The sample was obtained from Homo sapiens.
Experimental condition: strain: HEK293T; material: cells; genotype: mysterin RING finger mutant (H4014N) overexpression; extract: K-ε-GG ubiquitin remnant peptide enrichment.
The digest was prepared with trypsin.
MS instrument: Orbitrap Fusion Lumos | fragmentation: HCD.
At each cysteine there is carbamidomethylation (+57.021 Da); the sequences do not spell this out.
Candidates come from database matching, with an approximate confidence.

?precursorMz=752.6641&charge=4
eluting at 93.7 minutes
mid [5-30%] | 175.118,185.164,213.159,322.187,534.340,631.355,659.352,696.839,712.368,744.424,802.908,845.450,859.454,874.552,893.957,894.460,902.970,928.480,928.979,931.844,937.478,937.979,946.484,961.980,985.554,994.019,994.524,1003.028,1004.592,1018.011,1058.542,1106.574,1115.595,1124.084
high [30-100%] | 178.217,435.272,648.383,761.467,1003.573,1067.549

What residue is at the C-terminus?
R (arginine).

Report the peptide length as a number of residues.
26 residues in total.

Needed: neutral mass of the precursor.
That works out to 3006.627 Da: (m/z − 1.00728) × 4.

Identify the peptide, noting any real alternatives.
VLGEAQTK(gg)AQHQQALSSLELLNVLFR (very strong)

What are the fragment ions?
| m/z | ion |
|---|---|
| 175.118 | y1 |
| 185.164 | a2 |
| 213.159 | b2 |
| 322.187 | y2 |
| 435.272 | y3 |
| 534.340 | y4 |
| 631.355 | y5-NH3 |
| 648.383 | y5 |
| 761.467 | y6 |
| 802.908 | b14(2+) |
| 859.454 | b15(2+) |
| 874.552 | y7 |
| 893.957 | b16-H2O(2+) |
| 894.460 | b16-NH3(2+) |
| 902.970 | b16(2+) |
| 937.478 | b17-H2O(2+) |
| 937.979 | b17-NH3(2+) |
| 946.484 | b17(2+) |
| 994.019 | b18-H2O(2+) |
| 994.524 | b9-H2O |
| 1003.028 | b18(2+) |
| 1058.542 | b19-H2O(2+) |
| 1067.549 | b19(2+) |
| 1124.084 | b20(2+) |

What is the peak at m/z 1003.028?
mz=1003.028; ion=b18(2+); description=the first 18 residues (VLGEAQTKAQHQQALSSL), charge 2+